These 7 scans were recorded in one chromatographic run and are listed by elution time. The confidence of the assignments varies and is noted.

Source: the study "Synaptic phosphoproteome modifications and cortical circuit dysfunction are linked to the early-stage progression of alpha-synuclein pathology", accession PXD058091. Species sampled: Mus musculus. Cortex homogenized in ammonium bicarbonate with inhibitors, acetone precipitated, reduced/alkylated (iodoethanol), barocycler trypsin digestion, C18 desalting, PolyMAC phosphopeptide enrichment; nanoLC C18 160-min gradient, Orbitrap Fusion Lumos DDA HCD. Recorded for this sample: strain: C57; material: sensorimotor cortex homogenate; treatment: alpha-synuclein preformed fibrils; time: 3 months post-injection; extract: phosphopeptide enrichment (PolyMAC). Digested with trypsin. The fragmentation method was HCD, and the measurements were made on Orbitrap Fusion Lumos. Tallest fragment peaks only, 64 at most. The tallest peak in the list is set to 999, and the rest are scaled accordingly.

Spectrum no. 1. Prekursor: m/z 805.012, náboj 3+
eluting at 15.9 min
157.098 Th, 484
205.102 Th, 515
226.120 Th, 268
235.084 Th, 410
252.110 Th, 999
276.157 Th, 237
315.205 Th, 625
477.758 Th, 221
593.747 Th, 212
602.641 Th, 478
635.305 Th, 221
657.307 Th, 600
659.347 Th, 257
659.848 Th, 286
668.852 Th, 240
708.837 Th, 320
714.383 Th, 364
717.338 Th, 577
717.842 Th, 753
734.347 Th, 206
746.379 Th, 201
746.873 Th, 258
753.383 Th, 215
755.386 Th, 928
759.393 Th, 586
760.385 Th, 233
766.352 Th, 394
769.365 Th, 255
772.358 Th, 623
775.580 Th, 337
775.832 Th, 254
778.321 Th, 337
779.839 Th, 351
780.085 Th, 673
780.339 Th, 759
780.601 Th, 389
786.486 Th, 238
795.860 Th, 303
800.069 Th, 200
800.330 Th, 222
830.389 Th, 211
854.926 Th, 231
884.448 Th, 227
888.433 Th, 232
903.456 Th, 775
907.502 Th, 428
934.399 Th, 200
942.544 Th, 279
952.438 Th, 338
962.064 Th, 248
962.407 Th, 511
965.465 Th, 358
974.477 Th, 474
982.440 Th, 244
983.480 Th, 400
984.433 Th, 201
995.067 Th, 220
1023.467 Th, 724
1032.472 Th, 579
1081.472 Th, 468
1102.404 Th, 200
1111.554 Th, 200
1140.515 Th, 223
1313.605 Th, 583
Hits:
  NHPGSDTS[Phospho]PEAEASS[Phospho]GGGGVALKK: 0.35
  NHPGSDTS[Phospho]PEAEAS[Phospho]SGGGGVALKK: 0.20
  NHPGS[Phospho]DTSPEAEASS[Phospho]GGGGVALKK: 0.15
  NHPGS[Phospho]DTSPEAEAS[Phospho]SGGGGVALKK: 0.10
The peaks do not settle the modification site.
Assigned peaks (top candidate):
* 252.11 = b2
* 1023.47 = y11-NH3
* 772.36 = precursor-H3PO4+++
* 1032.47 = y22-H3PO4++
* 1081.47 = y22++
* 235.08 = b2-NH3
* 778.32 = b8-H3PO4
* 942.54 = y11-H3PO4
* 769.37 = y16++
* 786.49 = y9
* 1102.40 = b10
* 1111.55 = y12

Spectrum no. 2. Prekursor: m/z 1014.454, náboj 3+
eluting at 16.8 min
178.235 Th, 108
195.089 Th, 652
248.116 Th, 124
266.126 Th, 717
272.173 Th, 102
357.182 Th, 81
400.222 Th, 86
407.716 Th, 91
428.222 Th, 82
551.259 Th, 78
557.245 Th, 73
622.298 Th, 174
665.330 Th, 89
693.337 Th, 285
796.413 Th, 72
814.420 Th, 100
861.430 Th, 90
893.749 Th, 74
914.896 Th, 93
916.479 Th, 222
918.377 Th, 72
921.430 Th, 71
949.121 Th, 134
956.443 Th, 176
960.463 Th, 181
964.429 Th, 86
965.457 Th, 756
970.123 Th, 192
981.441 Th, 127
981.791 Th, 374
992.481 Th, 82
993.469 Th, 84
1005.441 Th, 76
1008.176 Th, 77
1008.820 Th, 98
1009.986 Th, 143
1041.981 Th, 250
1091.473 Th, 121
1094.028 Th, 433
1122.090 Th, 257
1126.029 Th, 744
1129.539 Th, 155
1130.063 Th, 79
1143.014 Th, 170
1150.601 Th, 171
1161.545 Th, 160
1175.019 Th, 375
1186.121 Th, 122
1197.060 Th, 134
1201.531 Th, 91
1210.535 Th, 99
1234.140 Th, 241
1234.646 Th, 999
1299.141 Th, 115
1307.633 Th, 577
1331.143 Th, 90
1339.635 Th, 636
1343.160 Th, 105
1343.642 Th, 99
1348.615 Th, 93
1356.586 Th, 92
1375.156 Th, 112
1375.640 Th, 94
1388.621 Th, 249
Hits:
  GHAPSTAAPAPSPAPM[Oxidation]SSS[Phospho]VQSDEERQPR: 0.20
  GHAPSTAAPAPSPAPM[Oxidation]S[Phospho]SSVQSDEERQPR: 0.20
  GHAPSTAAPAPSPAPM[Oxidation]SS[Phospho]SVQSDEERQPR: 0.20
  GHAPSTAAPAPSPAPM[Oxidation]SSSVQS[Phospho]DEERQPR: 0.15
The peaks do not settle the modification site.
Assigned peaks (top candidate):
* 1126.03 = y21-H3PO4++
* 266.13 = b3
* 195.09 = b2
* 1339.64 = y26-H3PO4++
* 1175.02 = y21++
* 981.79 = precursor-H3PO4+++
* 693.34 = b8
* 1041.98 = y19-H3PO4++
* 1388.62 = y26++
* 622.30 = b7
* 1143.01 = y21-CH4SO++
* 1161.55 = y22-H3PO4++
* 1197.06 = y23-H3PO4++
* 248.12 = b3-H2O
* 1375.16 = y27-H3PO4++
* 272.17 = y2
* 814.42 = y6
* 1210.54 = y22++
* 914.90 = y15++
* 407.72 = y6++
* 1201.53 = y22-H2O++
* 861.43 = b10
* 993.47 = y18-H3PO4++
* 357.18 = internal APST
* 551.26 = b6
* 796.41 = y6-H2O

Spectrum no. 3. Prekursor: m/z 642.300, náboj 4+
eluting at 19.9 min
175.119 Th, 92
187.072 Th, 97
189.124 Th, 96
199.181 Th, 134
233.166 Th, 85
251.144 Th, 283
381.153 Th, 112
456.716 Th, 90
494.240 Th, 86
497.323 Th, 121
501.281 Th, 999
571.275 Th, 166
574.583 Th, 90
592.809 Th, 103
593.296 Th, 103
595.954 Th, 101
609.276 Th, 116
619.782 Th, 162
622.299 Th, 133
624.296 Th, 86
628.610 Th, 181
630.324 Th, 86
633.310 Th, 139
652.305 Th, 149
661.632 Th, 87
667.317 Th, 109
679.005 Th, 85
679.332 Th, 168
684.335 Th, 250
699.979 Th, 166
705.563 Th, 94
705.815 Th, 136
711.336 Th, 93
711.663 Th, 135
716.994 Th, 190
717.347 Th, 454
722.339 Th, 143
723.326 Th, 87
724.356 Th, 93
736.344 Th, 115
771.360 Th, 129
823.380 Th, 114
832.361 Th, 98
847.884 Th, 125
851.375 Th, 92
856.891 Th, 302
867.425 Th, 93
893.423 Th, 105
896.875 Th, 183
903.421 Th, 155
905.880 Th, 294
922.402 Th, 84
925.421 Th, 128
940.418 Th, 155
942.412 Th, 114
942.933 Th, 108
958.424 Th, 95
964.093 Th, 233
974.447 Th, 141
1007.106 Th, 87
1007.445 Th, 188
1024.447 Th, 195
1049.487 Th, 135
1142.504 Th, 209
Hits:
  IISAHGC[Carbamidomethyl]KVDNSS[Phospho]LTGESEPQTR: 0.20
  IISAHGC[Carbamidomethyl]KVDNS[Phospho]SLTGESEPQTR: 0.15
  IISAHGC[Carbamidomethyl]KVDNSSLT[Phospho]GESEPQTR: 0.10
  IIS[Phospho]AHGC[Carbamidomethyl]KVDNSSLTGESEPQTR: 0.10
The peaks do not settle the modification site.
Assigned peaks (top candidate):
* 501.28 = y4
* 251.14 = y4++
* 1024.45 = b19-H2O++
* 903.42 = y8
* 633.31 = b12-NH3++
* 199.18 = a2
* 925.42 = b17++
* 823.38 = b15-H2O++
* 175.12 = y1
* 630.32 = y5

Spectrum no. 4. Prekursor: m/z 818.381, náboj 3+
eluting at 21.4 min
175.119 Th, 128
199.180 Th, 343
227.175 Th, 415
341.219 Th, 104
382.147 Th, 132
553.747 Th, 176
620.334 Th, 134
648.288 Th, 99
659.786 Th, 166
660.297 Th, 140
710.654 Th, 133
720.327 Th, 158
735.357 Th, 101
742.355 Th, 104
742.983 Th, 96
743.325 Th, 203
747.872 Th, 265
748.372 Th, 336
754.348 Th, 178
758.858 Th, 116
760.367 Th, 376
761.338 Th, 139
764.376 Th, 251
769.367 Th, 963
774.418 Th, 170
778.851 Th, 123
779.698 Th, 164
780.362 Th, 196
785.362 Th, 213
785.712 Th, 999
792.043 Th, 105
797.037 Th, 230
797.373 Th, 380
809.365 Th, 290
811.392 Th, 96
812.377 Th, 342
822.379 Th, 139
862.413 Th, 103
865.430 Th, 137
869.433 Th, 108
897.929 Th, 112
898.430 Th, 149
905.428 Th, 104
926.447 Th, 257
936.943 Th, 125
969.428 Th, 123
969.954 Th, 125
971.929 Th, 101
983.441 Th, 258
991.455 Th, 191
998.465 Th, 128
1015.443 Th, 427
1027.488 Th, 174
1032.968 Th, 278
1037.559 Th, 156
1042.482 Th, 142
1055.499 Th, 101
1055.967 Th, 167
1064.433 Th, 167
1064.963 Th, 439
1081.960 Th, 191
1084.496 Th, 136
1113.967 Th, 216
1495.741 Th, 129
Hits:
  ILVSSSRPQS[Phospho]PDHM[Oxidation]SDASISSR: 0.60
  ILVSSS[Phospho]RPQSPDHM[Oxidation]SDASISSR: 0.15
  ILVSS[Phospho]SRPQSPDHM[Oxidation]SDASISSR: 0.10
The peaks do not settle the modification site.
Protein match: Capping protein inhibiting regulator of actin like (Cracdl, E9Q3M9) | Protein positions: 180-201 | Taxon: Mus musculus
Assigned peaks (top candidate):
* 785.71 = precursor-H3PO4+++
* 1015.44 = y19-H3PO4++
* 227.18 = b2
* 797.37 = precursor-CH4SO+++ 13C
* 199.18 = a2
* 812.38 = precursor-H2O+++
* 797.04 = precursor-CH4SO+++
* 1113.97 = y20++
* 553.75 = y10++
* 1064.43 = y19++
* 659.79 = y12++
* 1037.56 = b10-H3PO4
* 1042.48 = y10-CH4SO
* 822.38 = y8
* 620.33 = y6
* 175.12 = y1
* 969.43 = y9
* 905.43 = y9-CH4SO
* 971.93 = y18-H3PO4++
* 735.36 = y7
* 742.98 = y20+++

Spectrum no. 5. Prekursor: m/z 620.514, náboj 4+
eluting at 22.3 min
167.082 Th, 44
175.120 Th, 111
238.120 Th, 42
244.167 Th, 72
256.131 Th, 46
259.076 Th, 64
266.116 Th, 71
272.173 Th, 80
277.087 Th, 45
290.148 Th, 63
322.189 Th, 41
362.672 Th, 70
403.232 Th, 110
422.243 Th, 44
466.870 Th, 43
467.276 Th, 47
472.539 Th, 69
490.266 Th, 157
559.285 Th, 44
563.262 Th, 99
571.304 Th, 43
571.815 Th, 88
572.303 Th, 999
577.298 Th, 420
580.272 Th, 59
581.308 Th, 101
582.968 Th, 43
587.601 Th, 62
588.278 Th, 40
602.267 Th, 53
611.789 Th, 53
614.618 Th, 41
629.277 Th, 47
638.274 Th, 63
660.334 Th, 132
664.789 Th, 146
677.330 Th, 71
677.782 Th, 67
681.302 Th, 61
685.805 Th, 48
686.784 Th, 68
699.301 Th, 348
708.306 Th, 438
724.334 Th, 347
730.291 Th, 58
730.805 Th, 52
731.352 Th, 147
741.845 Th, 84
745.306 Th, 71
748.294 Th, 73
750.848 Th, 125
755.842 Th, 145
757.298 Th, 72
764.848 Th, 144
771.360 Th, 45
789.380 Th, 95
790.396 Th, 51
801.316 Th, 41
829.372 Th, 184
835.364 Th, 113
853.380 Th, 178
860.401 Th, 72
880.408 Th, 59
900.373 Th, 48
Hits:
  AS[Phospho]PALGSGHHDGSGDSLEM[Oxidation]SSLDR: 0.55
  ASPALGSGHHDGS[Phospho]GDSLEM[Oxidation]SSLDR: 0.20
  ASPALGS[Phospho]GHHDGSGDSLEM[Oxidation]SSLDR: 0.15
The peaks do not settle the modification site.
Assigned peaks (top candidate):
* 708.31 = b16-H3PO4++
* 577.30 = y5
* 724.33 = y6
* 829.37 = b18-H3PO4++
* 853.38 = y7
* 490.27 = y4
* 664.79 = b15-H3PO4++
* 764.85 = b17-H3PO4++
* 660.33 = y6-CH4SO
* 835.36 = y7-H2O
* 175.12 = y1
* 403.23 = y3
* 789.38 = y7-CH4SO
* 748.29 = b16-H2O++
* 757.30 = b16++
* 362.67 = y6++
* 290.15 = y2
* 559.29 = y5-H2O
* 422.24 = b5-H3PO4
* 238.12 = b3-H3PO4

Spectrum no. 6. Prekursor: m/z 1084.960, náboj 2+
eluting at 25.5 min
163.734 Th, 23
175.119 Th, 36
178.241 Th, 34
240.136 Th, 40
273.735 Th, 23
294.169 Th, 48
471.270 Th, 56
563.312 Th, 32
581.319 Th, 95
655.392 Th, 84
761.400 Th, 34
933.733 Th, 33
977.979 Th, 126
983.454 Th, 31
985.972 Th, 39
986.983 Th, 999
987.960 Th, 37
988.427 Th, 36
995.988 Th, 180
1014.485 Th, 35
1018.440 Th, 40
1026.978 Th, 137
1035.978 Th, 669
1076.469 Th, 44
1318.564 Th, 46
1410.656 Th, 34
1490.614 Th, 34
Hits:
  RHS[Phospho]SLPTES[Phospho]DEDIAPAQR: 0.35
  RHSS[Phospho]LPTES[Phospho]DEDIAPAQR: 0.30
  RHSSLPT[Phospho]ES[Phospho]DEDIAPAQR: 0.20
The peaks do not settle the modification site.
Protein match: AP-3 complex subunit delta-1 (Ap3d1, O54774) | Protein positions: 752-769 | Taxon: Mus musculus
Assigned peaks (top candidate):
* 1035.98 = precursor-H3PO4++
* 655.39 = y6
* 471.27 = y4
* 294.17 = b2
* 240.14 = internal APA
* 175.12 = y1
* 988.43 = b8
* 1014.49 = y9
* 1490.61 = y13-H2O
* 1410.66 = y13-H3PO4
* 563.31 = b5-H3PO4

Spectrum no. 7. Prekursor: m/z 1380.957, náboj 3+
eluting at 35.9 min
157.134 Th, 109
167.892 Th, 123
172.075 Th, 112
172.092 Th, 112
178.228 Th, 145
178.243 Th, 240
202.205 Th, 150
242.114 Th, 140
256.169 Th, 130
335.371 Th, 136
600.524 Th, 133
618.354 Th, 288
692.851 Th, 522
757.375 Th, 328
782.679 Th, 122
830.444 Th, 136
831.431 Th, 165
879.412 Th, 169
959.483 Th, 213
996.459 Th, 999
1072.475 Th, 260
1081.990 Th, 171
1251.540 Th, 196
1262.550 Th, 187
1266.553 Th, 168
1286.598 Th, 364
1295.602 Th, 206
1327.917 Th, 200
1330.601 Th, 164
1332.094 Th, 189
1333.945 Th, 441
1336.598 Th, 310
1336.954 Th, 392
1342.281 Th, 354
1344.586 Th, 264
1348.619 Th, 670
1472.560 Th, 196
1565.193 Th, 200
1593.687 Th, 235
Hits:
  LAAAQGQTSQGPTQDGGALETS[Phospho]PHEDEPRGDEPDVASVSR: 0.35
  LAAAQGQTS[Phospho]QGPTQDGGALETSPHEDEPRGDEPDVASVSR: 0.10
The peaks do not settle the modification site.
Assigned peaks (top candidate):
* 996.46 = y18++
* 692.85 = y13++
* 757.38 = y14++
* 618.35 = y6
* 959.48 = y9
* 1251.54 = y22++
* 879.41 = y16++
* 830.44 = y8
* 256.17 = b3
* 157.13 = a2